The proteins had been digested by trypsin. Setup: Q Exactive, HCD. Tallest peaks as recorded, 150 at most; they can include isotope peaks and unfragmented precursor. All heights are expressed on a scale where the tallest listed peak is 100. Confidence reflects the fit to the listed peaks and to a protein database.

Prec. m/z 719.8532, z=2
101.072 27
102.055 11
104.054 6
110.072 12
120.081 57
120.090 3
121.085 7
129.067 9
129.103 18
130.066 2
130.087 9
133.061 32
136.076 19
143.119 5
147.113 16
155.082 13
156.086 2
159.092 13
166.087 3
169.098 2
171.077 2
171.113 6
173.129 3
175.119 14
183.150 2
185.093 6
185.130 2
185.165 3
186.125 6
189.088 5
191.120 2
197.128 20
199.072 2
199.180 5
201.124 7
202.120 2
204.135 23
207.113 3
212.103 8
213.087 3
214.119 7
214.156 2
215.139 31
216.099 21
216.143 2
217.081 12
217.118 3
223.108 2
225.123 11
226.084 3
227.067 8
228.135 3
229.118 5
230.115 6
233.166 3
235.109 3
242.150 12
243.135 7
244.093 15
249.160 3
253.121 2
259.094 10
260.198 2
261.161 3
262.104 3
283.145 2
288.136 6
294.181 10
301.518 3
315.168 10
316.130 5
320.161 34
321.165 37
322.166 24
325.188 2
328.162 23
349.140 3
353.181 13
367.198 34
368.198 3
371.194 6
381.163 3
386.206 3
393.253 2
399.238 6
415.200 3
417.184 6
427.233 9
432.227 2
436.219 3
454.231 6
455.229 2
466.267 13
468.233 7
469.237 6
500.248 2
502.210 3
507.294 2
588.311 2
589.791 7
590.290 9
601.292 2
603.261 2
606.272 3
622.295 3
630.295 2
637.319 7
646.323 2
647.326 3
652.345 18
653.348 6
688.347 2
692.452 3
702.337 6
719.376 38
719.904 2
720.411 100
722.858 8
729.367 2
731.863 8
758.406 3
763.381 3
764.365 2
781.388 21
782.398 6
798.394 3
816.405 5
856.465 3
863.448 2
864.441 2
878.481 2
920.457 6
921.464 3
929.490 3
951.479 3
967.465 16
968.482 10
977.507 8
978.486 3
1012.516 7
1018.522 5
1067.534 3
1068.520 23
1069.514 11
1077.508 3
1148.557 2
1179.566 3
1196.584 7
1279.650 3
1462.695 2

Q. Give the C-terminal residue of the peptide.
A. Lysine, K.

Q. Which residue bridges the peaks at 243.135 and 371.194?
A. With a residue mass of 128.059, glutamine (Q) matches the gap of 128.059.

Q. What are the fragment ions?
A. 147.113 [y1] | 204.135 [y2] | 367.198 [y3] | 466.267 [y4] | 652.345 [y5] | 781.388 [y6] | 967.465 [y7] | 1068.520 [y8] | 1196.584 [y9] | 243.135 [b2] | 371.194 [b3] | 129.103 [y1-H2O] | 130.087 [y1-NH3] | 186.125 [y2-H2O] | 763.381 [y6-H2O] | 764.365 [y6-NH3] | 589.791 [y9-H2O 2+] | 646.323 [y10-H2O 2+] | 225.123 [b2-H2O] | 353.181 [b3-H2O] | 454.231 [b4-H2O] | 102.055 [a1] | 215.139 [a2] | 320.161 [int. VYG] | 415.200 [int. EWV] | 502.210 [int. WEW] | 603.261 [int. TWEW] | 101.072 [Q immonium] | 136.076 [Y immonium] | 159.092 [W immonium] | 216.143 [a2 iso1] | 368.198 [y3 iso1] | 590.290 [y9-H2O 2+ iso1] | 653.348 [y5 iso1] | 782.398 [y6 iso1]

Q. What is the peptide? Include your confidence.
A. ELQTWEWVYGK
Match confidence: 99%

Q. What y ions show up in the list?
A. y1, y2, y3, y4, y5, y6, y7, y8 and y9.